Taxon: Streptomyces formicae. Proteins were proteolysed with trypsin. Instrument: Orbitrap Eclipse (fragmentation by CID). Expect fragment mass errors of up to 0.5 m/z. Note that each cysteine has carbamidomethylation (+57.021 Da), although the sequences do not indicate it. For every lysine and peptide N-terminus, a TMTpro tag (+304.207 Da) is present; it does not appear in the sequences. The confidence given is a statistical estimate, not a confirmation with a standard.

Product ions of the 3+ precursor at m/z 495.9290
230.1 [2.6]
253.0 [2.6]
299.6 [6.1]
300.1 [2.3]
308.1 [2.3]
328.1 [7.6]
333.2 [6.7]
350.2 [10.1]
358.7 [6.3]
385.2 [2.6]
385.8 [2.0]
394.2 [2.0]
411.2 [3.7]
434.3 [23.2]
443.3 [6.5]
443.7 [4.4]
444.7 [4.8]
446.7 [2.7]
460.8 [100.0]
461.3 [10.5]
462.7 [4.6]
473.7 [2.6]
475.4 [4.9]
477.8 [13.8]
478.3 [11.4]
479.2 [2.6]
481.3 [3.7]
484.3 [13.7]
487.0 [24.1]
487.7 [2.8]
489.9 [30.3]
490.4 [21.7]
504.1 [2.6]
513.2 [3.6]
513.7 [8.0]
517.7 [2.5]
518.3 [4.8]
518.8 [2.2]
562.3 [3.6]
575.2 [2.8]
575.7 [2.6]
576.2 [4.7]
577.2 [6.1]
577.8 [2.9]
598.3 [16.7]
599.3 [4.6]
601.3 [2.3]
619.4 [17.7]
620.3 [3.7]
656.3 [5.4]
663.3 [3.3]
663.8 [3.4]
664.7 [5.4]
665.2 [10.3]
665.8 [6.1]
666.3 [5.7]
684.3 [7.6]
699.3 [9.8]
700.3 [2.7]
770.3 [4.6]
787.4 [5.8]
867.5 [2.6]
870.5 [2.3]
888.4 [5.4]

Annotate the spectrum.
333.2 is y3 +TGR, 461.3 is y4 +Q, 598.3 is y5 +H, 299.6 is y5^2, 699.3 is y6 +T, 350.2 is y6^2, 867.5 is y8 +PA, 434.3 is b1 +E, 562.3 is b2 +Q, 619.4 is b3 +G, 787.4 is b5 +PA, 888.4 is b6 +T, 513.7 is b7^2 +H, 443.3 is y4-H2O, 870.5 is b6-H2O, 489.9 is p-H2O^3, 599.3 is y5 13C, 620.3 is b3 13C, 700.3 is y6 13C

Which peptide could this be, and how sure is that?
- EQGPATHQTGR 0.99

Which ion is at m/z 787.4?
Assignment for m/z 787.4: b5, i.e. the first 5 residues (EQGPA), charge 1+.